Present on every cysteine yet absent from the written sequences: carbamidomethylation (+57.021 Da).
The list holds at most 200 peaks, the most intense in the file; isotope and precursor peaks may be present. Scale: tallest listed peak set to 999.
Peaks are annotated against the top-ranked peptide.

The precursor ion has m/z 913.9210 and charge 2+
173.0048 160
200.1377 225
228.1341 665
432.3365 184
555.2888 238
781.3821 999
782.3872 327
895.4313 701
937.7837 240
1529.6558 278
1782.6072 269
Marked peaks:
y5	555.2888
y7	781.3821
y8	895.4313
b2	228.1341
a2	200.1377
y7 iso1	782.3872
Sequence: NLATCSADVNPEPDAPR [90%]
Modifications: only the fixed ones | Molecular formula: C74H119N23O29S | Calculated mass: 1825.8265 Da | Mass error: +0.5 ppm | Bonds covered: 4 of 16 | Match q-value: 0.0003 | Source protein: V-type h-atpase subunit (THAPSDRAFT_262564, B8C360) | Residues: 65-81

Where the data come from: Sample conditions: organism: Thalassiosira pseudonana; strain: CCMP1335; material: whole cells; treatment: zinc added (no cobalt); time: log phase; medium: EDTA-buffered trace metal seawater medium. Peptides were produced with trypsin as the protease. Analysis was carried out on Q Exactive.